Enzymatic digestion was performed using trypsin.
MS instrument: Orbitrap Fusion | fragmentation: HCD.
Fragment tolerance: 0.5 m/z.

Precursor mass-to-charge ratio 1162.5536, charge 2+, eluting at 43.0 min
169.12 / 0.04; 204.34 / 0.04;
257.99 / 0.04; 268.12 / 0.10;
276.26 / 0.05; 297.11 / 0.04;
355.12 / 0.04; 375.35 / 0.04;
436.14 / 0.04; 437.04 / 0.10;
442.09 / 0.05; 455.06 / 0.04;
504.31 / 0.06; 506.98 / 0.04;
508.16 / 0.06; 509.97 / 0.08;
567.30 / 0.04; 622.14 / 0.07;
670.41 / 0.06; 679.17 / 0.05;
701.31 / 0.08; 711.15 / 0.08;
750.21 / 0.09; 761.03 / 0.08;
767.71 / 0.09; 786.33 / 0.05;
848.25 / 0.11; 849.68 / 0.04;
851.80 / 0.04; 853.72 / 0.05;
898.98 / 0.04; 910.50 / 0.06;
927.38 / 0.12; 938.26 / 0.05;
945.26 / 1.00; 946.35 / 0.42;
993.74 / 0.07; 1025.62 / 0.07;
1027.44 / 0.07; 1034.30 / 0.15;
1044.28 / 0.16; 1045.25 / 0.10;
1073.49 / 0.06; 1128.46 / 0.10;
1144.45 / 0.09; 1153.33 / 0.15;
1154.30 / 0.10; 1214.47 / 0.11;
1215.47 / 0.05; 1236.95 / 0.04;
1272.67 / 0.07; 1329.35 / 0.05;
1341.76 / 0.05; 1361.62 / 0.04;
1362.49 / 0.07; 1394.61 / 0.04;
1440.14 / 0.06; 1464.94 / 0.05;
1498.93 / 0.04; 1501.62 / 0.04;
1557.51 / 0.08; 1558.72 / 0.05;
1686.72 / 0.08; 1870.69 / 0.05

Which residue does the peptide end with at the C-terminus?
The residue is lysine (K).

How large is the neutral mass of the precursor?
Taking the proton mass 1.00728 off the m/z and then multiplying by 2 gives 2323.093 Da.

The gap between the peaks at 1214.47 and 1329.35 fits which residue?
The match is aspartate (D): gap 114.88, residue mass 115.03.

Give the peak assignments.
504.31,y4
848.25,y7
945.26,y8
1044.28,y9
1214.47,y11
1329.35,y12
1557.51,y15
1870.69,y19
1034.30,y21^2
355.12,b3
938.26,b10
1027.44,y9-NH3
436.14,b4-H2O
437.04,b4-NH3
506.98,b5-H2O
508.16,b5-NH3
622.14,b6-NH3
679.17,b7-NH3
750.21,b8-NH3
1361.62,b15-H2O
1362.49,b15-NH3
946.35,y8 isotope
1045.25,y9 isotope
1215.47,y11 isotope

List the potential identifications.
QEPVANGAGNGDAVVPTNEEVEK
Assignment confidence: very high, 99%
Lower-ranked matches: -